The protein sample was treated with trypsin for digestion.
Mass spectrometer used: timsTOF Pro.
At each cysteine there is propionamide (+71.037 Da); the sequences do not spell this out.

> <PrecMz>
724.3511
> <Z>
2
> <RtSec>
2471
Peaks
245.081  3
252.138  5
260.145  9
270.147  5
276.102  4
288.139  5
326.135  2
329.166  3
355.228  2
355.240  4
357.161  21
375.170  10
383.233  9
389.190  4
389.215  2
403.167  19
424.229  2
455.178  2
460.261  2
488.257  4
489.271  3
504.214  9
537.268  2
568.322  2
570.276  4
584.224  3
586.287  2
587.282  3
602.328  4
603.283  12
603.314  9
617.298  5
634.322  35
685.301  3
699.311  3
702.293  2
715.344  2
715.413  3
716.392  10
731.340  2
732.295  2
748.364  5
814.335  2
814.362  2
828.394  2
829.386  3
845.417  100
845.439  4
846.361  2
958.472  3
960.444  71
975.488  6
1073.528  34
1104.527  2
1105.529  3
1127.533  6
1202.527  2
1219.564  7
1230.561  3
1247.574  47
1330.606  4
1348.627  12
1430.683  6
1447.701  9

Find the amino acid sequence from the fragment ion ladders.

Neutral precursor mass: 1446.688 Da, from m/z 724.3511 at charge 2+.

y ladder (C-terminus first), start = water + proton (19.018):
y 537.268: +518.250 = residues not identified by this step
y 634.322: +97.054 = P
y 748.364: +114.042 = N
y 845.417: +97.053 = P
y 960.444: +115.027 = D
y 1073.528: +113.084 = L/I
y 1247.574: +174.046 = C(+71.04)
y 1348.627: +101.053 = T
Remainder from the last y ion to MH+: 99.07 = V

With a proton (1.007) as the starting point, the b ladder from the N-terminus reads:
b 375.170: +374.163 = residues not identified by this step
b 488.257: +113.087 = L/I
b 603.283: +115.026 = D

The steps fix VTCLDPNP[gap 518.250], where a mass stands for residues that they leave open. Each L may be isoleucine.

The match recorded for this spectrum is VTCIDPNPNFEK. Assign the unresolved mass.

NFEK accounts for the 518.250 gap (calc. 518.249).
Its calculated mass is 1446.681 Da, and the precursor gives 1446.688.

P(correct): 99%
Explained peaks: internal-CI-CO 260.15, internal-TC 276.10, internal-CI 288.14, b3-H2O 357.16, b3 375.17, internal-CID 403.17, a4 460.26, b4 488.26, internal-TCID 504.21, y4 537.27, b5 603.28, y5-NH3 617.30, y5 634.32, internal-PNPNFE 699.31, precursor-H2O^2 715.34, y6-NH3 731.34, y6 748.36, y7-NH3 828.39, y7 845.42, y8 960.44, y9 1073.53, y10 1247.57, y11-H2O 1330.61, y11 1348.63, precursor 1447.70